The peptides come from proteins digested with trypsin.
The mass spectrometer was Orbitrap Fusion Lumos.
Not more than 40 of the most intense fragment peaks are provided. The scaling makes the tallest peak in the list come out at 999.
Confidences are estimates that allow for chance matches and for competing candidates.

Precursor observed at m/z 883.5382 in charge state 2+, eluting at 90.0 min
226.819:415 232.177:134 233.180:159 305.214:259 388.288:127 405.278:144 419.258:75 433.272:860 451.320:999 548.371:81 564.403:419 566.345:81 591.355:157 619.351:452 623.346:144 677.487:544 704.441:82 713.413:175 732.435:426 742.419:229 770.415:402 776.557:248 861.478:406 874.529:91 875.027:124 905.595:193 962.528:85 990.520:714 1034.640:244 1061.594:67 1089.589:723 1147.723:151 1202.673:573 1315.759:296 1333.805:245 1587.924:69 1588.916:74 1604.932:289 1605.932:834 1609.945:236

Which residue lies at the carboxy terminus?
K = lysine.

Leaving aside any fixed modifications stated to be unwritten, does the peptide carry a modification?
Yes (a TMTpro tag on the N-terminus and a TMTpro tag on K9).

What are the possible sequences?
{"[TMTpro]-QWLEEVLLK[TMTpro]": 0.99}

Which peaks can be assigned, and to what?
ion	m/z
y1	451.320
y2	564.403
y3	677.487
y4	776.557
y5	905.595
y6	1034.640
y7	1147.723
y8	1333.805
b1	433.272
b2	619.351
b3	732.435
b4	861.478
b5	990.520
b6	1089.589
b7	1202.673
b8	1315.759
a1	405.278
a2	591.355
a3	704.441
a5	962.528
a6	1061.594
precursor-H2O++	874.529
precursor-NH3++	875.027
whole tag	305.214

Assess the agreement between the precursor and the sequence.
Error -0.9 ppm vs. calculated m/z 883.5390.

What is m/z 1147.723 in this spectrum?
m/z 1147.723 is identified as y7, representing the last 7 residues (LEEVLLK), charge 1+.